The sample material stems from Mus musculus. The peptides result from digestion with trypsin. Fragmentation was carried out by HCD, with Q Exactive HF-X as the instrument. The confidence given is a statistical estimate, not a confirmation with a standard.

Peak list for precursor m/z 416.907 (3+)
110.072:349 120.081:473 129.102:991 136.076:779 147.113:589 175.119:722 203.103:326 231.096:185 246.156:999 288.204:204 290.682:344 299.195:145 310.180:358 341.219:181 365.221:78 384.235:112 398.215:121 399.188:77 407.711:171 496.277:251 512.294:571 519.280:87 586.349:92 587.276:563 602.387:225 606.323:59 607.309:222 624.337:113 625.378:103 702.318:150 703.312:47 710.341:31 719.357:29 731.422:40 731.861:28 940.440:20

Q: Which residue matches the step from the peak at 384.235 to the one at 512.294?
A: The spacing of 128.059 matches glutamine (Q), whose residue mass is 128.059.

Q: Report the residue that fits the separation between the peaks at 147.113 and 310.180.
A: The two peaks differ by 163.067; this matches tyrosine (Y), residue mass 163.063.

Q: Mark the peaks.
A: 129.102 [y1-H2O] | 136.076 [imm(Y)] | 147.113 [y1] | 512.294 [b4] | 310.180 [y2] | 496.277 [y4] | 607.309 [y5-NH3] | 624.337 [y5] | 384.235 [b3] | 625.378 [b5] | 606.323 [y5-H2O]

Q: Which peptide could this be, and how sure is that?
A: LRNQLQSVYK
ID confidence: very high, 99%